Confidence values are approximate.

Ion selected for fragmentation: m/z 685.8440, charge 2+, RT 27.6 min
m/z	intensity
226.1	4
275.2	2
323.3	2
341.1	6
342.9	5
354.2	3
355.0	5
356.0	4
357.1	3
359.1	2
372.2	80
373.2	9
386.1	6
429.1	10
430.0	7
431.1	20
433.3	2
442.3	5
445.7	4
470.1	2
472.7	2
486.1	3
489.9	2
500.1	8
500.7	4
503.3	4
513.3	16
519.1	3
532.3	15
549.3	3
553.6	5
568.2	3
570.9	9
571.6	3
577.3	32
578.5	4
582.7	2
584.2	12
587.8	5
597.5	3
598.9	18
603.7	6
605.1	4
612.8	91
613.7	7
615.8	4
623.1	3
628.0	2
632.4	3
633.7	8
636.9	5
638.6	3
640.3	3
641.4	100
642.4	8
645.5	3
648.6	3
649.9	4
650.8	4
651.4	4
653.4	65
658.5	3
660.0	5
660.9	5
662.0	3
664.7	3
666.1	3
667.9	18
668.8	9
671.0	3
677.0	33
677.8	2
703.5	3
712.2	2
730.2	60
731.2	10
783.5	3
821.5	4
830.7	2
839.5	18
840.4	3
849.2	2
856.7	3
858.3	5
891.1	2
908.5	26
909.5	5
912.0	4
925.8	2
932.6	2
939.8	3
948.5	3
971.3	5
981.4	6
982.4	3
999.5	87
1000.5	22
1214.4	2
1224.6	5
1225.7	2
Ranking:
#1 [+304.2071]-HAQPTC[+57.0215]PGAQ [0.99]
Chemical formula: C51[13C]7H92N16[15N]2O18S; Calculated mass: 1369.6733 Da; Precursor mass error: +0.1 ppm; Intensity explained: 58%; Bonds covered: 8 of 9; Protein's organism: Homo sapiens; Precursor neutral mass: 1369.673 Da; Order taken from the database: P4-T5
Peak annotations: 275.2 y3 | 354.2 y4-H2O | 372.2 y4 | 373.2 y4 13C | 442.3 b1 | 513.3 b2 | 532.3 y5 | 577.3 b8++ | 612.8 b9++ | 641.4 b3 | 642.4 b3 13C | 677.0 prec-H2O++ | 730.2 y7 | 731.2 y7 13C | 821.5 b5-H2O | 839.5 b5 | 858.3 y8 | 981.4 b6-H2O | 999.5 b6 | 1000.5 b6 13C | 1224.6 b9 | 1225.7 b9 13C

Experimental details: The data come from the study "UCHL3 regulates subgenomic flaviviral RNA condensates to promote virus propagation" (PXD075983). Sample from Homo sapiens. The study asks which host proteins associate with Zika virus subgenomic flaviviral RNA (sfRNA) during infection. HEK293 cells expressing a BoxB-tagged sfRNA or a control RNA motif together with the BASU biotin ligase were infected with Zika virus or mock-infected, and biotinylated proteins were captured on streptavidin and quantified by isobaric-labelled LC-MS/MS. Experimental condition: strain: HEK293; material: streptavidin pulldown of cell lysate; extract: biotinylated proteins (BASU proximity labelling, streptavidin enrichment); mixed conditions: ZIKV sfRNA-BoxB or control RNA motif, Zika virus or mock infection. Protease used: trypsin. Precursors were fragmented using CID; instrument: Q Exactive HF. Low-resolution MS/MS; allow 0.5 m/z on fragment masses.